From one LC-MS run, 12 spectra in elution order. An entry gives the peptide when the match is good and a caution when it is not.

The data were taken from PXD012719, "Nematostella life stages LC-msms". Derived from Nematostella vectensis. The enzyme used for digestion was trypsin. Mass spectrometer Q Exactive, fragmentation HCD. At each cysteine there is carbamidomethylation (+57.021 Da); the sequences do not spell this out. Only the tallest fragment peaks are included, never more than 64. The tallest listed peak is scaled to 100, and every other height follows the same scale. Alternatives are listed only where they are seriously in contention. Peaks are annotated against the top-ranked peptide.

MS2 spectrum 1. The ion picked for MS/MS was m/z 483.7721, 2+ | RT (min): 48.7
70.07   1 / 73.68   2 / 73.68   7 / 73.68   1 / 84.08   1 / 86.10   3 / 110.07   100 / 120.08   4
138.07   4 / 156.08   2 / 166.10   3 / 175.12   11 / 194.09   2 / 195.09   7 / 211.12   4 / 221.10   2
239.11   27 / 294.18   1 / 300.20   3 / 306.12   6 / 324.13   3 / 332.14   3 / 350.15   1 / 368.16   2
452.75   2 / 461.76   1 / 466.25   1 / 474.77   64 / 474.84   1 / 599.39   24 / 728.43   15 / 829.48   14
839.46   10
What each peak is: -
Top candidate: no reliable match
Precursor neutral mass: 965.530 Da

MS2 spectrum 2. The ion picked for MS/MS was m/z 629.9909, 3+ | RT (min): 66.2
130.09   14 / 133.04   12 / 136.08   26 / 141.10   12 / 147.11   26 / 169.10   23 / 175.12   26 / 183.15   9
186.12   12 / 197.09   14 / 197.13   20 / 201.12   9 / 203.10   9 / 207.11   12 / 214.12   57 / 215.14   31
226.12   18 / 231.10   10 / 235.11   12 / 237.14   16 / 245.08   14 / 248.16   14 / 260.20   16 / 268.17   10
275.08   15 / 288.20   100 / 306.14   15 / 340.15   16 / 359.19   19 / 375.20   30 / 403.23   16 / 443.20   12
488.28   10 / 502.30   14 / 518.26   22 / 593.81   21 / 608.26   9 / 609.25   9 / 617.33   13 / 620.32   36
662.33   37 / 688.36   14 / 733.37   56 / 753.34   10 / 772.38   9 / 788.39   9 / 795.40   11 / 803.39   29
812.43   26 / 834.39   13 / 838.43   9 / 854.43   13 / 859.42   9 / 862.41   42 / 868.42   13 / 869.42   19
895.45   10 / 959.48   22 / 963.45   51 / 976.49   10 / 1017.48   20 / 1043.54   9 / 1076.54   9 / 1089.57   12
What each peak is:
147.11	y1
862.41	y7
1076.54	y9
214.12	b2
812.43	b7
130.09	y1-NH3
593.81	y10-H2O(2+)
197.09	b2-NH3
795.40	b7-NH3
186.12	a2
Top candidate: VNDQVQKTIQEFHSSK, toss-up
Precursor neutral mass: 1886.951 Da

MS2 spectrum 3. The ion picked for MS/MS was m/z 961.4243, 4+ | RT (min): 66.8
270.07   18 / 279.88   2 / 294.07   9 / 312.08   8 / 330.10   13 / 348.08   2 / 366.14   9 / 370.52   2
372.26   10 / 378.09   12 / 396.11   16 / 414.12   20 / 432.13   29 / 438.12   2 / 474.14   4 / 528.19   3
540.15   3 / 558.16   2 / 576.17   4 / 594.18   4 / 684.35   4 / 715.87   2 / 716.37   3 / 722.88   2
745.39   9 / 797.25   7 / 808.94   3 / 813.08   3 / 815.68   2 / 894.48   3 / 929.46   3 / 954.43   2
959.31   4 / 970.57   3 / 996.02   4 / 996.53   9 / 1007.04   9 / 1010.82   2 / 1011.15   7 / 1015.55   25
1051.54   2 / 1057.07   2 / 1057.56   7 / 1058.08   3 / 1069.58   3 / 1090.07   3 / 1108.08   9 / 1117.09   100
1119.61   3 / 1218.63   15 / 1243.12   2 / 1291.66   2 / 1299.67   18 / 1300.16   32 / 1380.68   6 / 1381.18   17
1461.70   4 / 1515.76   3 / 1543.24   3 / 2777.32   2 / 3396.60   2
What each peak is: -
Top candidate: none found
Precursor neutral mass: 3841.668 Da

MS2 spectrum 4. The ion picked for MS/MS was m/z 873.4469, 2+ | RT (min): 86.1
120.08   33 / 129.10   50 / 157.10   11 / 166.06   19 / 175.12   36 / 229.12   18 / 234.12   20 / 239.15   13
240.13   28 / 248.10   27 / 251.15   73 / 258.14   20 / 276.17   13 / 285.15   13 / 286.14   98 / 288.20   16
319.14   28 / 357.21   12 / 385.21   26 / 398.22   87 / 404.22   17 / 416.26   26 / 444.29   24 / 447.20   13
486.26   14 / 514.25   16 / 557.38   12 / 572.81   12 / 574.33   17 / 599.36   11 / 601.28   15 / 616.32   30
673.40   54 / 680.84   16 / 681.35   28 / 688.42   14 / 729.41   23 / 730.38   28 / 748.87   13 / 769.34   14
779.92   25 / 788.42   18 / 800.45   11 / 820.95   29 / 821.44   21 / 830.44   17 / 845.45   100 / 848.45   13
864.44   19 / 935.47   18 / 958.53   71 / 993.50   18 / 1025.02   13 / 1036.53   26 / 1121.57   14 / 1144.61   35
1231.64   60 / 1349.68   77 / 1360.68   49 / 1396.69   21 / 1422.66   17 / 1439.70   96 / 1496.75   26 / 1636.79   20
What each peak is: -
Top candidate: unidentified
Precursor neutral mass: 1744.879 Da

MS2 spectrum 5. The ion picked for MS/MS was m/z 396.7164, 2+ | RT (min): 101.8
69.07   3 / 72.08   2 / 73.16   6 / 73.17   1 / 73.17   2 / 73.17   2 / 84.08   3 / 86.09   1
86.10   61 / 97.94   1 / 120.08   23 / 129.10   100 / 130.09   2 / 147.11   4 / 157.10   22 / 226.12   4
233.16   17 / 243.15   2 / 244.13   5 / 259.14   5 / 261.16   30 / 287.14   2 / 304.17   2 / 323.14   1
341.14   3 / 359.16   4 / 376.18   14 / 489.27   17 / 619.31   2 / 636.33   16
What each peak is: -
Top candidate: no peptide assigned
Precursor neutral mass: 791.418 Da

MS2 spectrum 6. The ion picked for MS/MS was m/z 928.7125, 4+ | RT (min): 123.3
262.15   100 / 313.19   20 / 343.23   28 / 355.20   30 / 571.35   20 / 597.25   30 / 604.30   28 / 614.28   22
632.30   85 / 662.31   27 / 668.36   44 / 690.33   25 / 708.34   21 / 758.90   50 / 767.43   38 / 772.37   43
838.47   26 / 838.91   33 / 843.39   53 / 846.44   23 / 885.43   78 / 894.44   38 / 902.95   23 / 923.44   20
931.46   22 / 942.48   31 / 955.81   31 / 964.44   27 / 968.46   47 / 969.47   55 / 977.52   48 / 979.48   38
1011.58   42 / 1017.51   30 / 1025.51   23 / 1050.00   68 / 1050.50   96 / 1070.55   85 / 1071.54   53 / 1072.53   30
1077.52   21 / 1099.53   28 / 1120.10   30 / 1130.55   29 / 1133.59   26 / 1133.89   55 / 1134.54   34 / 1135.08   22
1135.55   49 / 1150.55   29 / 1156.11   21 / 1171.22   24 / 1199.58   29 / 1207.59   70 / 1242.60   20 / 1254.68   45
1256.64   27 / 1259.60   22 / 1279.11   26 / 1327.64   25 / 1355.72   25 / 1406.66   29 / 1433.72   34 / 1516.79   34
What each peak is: -
Top candidate: none found
Precursor neutral mass: 3710.821 Da

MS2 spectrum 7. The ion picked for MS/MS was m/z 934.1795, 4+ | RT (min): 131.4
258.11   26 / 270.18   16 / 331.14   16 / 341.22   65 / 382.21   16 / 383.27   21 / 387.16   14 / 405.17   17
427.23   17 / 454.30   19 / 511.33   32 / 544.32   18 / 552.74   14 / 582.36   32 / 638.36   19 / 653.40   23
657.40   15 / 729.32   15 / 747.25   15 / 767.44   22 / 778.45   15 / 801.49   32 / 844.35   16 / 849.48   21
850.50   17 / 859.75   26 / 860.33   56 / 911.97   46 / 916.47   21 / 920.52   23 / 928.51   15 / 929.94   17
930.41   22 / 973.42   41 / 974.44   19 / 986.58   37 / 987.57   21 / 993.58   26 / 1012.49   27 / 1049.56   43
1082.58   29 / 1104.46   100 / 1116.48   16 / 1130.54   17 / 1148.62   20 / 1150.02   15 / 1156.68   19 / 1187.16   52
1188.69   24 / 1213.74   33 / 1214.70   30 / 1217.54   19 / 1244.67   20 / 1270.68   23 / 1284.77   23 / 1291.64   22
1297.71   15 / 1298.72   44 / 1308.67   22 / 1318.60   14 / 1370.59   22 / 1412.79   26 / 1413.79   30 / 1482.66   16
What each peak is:
778.45	y7
849.48	y8
920.52	y9
1049.56	y10
1148.62	y11
1308.67	y12
1130.54	y19(2+)
258.11	b2
405.17	b3
1291.64	y12-NH3
387.16	b3-H2O
729.32	b12-NH3(2+)
929.94	precursor-NH3(4+)
Top candidate: QEFFLKDDAQHDPFWTYEQCVEAAFEIGGKK, very likely
Modified residues: only the fixed ones
Precursor neutral mass: 3732.689 Da
Residues whose order the peaks leave open: Q1-E2, F4-D12, P13-Q19, F25-K31

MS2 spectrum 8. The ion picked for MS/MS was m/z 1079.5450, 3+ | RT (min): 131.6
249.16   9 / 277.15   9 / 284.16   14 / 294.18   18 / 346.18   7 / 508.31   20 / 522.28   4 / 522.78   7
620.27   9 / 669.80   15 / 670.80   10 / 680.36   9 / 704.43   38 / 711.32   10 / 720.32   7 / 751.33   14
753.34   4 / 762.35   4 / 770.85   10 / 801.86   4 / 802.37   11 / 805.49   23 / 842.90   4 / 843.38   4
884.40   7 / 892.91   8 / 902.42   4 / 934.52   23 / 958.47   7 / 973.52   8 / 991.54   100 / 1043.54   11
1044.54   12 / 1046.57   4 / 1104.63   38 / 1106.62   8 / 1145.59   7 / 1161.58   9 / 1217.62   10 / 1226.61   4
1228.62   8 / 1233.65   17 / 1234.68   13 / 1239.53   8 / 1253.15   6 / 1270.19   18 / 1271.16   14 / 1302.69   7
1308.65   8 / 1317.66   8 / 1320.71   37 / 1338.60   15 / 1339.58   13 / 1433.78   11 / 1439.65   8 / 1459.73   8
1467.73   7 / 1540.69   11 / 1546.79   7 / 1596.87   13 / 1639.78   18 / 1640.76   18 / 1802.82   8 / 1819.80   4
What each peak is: -
Top candidate: none found
Precursor neutral mass: 3235.613 Da

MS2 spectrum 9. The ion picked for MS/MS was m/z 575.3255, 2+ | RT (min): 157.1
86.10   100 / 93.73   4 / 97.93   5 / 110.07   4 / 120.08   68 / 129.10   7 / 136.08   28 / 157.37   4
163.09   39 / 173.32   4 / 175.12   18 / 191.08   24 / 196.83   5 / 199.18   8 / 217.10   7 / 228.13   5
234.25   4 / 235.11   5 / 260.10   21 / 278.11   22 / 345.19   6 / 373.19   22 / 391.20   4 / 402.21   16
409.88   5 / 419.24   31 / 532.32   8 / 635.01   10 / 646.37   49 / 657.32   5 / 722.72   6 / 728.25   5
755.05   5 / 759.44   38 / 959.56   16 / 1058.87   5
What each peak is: -
Top candidate: unidentified
Precursor neutral mass: 1148.636 Da

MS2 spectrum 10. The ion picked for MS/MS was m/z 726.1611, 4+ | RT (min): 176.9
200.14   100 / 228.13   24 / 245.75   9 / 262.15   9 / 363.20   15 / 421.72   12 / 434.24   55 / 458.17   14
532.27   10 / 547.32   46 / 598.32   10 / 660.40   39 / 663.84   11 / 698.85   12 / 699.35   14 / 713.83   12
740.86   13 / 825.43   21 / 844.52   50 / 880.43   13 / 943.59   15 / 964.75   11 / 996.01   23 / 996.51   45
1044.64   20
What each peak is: -
Top candidate: no peptide assigned
Precursor neutral mass: 2900.615 Da

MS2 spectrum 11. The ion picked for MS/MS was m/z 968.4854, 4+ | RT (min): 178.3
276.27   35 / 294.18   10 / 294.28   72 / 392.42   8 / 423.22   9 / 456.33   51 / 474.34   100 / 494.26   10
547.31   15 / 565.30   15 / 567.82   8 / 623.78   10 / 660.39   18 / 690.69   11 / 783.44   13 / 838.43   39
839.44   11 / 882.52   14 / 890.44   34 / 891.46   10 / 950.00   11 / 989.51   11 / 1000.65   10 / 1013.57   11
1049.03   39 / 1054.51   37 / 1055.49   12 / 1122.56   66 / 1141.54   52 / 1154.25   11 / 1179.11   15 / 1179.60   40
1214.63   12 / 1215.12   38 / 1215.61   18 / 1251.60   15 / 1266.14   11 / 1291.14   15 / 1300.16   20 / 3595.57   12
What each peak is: -
Top candidate: none found
Precursor neutral mass: 3869.912 Da

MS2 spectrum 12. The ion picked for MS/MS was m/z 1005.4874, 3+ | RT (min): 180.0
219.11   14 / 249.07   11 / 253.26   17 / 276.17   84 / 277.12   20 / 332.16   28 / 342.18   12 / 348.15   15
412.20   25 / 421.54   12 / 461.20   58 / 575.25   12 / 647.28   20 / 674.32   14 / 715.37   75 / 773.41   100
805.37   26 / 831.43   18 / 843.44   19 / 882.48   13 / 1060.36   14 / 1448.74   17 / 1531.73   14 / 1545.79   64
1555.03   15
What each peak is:
276.17	y2
715.37	y6
843.44	y7
1448.74	y12
1545.79	y13
773.41	y13(2+)
332.16	b3
461.20	b4
647.28	b5
219.11	internal-AF
277.12	internal-FE
342.18	internal-FPP
348.15	internal-AFE
412.20	internal-PWQ
Top candidate: [Acetyl]-AAFEWPWQYTFPPFFTLQPNLDTR, very likely
Modified residues: acetylation on the N-terminus
Precursor neutral mass: 3013.440 Da
Residues whose order the peaks leave open: A1-F3, P6-F11, P13-L17, P19-D22, T23-R24